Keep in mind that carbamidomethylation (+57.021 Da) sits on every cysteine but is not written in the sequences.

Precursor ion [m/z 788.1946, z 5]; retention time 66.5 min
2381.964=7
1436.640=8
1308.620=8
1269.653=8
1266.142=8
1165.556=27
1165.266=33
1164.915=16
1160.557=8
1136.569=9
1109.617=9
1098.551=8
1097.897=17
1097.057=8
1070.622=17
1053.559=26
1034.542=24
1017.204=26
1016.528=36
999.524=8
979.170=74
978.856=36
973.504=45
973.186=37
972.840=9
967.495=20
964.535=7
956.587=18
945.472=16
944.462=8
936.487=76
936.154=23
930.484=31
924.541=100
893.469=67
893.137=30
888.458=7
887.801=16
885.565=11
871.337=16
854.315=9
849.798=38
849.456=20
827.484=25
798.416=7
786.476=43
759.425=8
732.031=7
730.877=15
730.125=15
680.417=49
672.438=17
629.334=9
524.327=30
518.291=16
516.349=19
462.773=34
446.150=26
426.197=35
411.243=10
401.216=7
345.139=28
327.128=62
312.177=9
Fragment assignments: b(3)-H2O 327.128; b(3) 345.139; int(QGSK) 401.216; b(4)-H2O 426.197; int(SDNE) 446.150; y(4) 516.349; y(6) 672.438; y(7) 786.476; y(23)+++ 849.456; b(8)-H2O 871.337; y(24)+++ 893.137; y(24)+++ isotope 893.469; y(25)+++ 936.154; y(25)+++ isotope 936.487; y(9) 956.587; y(17)-NH3++ 964.535; y(27)+++ 1016.528; y(10) 1070.622; y(31)+++ 1164.915
Shortlist:
* DQTVSDNELQEMSNQGSKYVNKEIQNAVNGVKQIK selected as M+1 (fairly high)
Chemical formula: C164H271N49O61S | Calculated mass: 3934.9331 Da | Observed mass: 3935.937 Da (M+1 peak) | Order not fixed by the main ion series: D1-T3, S5-E8, L9-Q10, S13-Q25, A27-V28, G30-V31, K32-K35

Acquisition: Sample from Homo sapiens. Sample conditions: material: urine; method: MStern blot, Q Exactive, 75 min gradient, DDA. Fragmentation mode: HCD.